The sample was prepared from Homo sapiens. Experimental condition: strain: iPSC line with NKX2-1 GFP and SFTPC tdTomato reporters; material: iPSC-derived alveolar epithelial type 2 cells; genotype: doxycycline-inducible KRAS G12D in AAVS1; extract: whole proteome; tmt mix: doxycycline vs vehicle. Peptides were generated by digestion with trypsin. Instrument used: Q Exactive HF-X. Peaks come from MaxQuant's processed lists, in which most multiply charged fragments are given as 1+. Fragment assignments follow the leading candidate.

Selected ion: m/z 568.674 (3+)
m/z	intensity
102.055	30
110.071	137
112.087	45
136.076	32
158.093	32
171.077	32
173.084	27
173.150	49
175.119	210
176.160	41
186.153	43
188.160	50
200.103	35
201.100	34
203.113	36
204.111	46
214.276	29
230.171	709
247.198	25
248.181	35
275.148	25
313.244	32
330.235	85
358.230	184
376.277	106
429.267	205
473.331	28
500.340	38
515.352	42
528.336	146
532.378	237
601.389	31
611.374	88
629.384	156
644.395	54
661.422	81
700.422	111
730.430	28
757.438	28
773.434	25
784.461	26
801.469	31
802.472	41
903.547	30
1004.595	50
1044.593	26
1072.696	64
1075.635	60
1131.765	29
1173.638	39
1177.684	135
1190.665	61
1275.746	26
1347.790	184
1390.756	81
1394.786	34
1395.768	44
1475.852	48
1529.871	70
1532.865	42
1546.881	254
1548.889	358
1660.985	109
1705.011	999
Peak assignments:
175.119  y1
532.378  y2
661.422  y3
903.547  y5
1004.595  y6
1075.635  y7
1275.746  y9
358.230  b1
429.267  b2
528.336  b3
629.384  b4
700.422  b5
801.469  b6
158.093  y1-NH3
515.352  y2-NH3
644.395  y3-NH3
773.434  y4-NH3
611.374  b4-H2O
330.235  a1
500.340  a3
601.389  a4
102.055  imm. E
112.087  imm. R-NH3
230.171  whole tag
Plausible peptides:
1) (+229.16)-QAVTATLEEK(+229.16)R, 0.99
Modifications: a TMT 6/10/11-plex tag on the N-terminus and a TMT 6/10/11-plex tag on K10
Share of listed intensity explained: 43%
Neutral mass: 1703.000 Da
Peptide ends: one end was not made by the enzyme
Order not shown by the fragments: L7-E8